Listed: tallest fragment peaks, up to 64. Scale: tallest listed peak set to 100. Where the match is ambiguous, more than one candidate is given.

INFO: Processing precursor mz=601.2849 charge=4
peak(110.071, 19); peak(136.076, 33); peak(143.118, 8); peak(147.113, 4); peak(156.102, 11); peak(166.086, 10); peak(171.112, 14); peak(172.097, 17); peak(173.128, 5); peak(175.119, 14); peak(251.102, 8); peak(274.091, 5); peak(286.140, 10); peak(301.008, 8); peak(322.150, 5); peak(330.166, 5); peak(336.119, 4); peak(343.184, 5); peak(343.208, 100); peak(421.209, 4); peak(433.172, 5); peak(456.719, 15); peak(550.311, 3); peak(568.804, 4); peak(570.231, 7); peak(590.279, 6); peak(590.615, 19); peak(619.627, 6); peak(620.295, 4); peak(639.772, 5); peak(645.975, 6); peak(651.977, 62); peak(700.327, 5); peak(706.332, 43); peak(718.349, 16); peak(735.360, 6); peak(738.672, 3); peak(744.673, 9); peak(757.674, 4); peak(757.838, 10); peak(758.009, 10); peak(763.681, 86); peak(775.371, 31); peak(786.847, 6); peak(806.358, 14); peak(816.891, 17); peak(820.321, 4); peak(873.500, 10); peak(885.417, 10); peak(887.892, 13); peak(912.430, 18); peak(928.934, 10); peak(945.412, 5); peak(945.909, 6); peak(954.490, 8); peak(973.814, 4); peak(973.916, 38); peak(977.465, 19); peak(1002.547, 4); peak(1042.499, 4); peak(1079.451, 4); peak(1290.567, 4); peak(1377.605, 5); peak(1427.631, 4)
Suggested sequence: IGDYPPEYNQK[hydroxyisobutyryl]VHGPYDPAR
How sure: favoured, 75%
Alternatives: n/a
Neutral mass: 2401.110 Da
Assigned peaks:
* 110.071 = immonium H
* 136.076 = immonium Y
* 143.118 = a2
* 171.112 = b2
* 175.119 = y1
* 286.140 = b3
* 336.119 = internal GDY
* 343.208 = y3
* 433.172 = internal GDYP
* 456.719 = y8++
* 619.627 = y15+++
* 651.977 = y16+++
* 700.327 = y6-H2O
* 706.332 = y17+++
* 718.349 = y6
* 744.673 = y18+++
* 763.681 = y19+++
* 775.371 = y7
* 912.430 = y8
* 928.934 = y15++
* 977.465 = y16++

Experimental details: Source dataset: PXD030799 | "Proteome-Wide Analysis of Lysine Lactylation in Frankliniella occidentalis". Source organism: Frankliniella sp. BIOUG14947-G11. Whole thrips ground in liquid nitrogen, urea lysis, TCA precipitation, trypsin digestion, anti-L-lactyllysine antibody immunoaffinity enrichment; nanoLC reversed-phase C18, 60 min gradient, Orbitrap data-dependent MS/MS (HCD). Experimental condition: material: whole insect; extract: anti-lactyllysine immunoaffinity enrichment. Digestion was done with trypsin. Instrument: Q Exactive HF; fragmentation: HCD.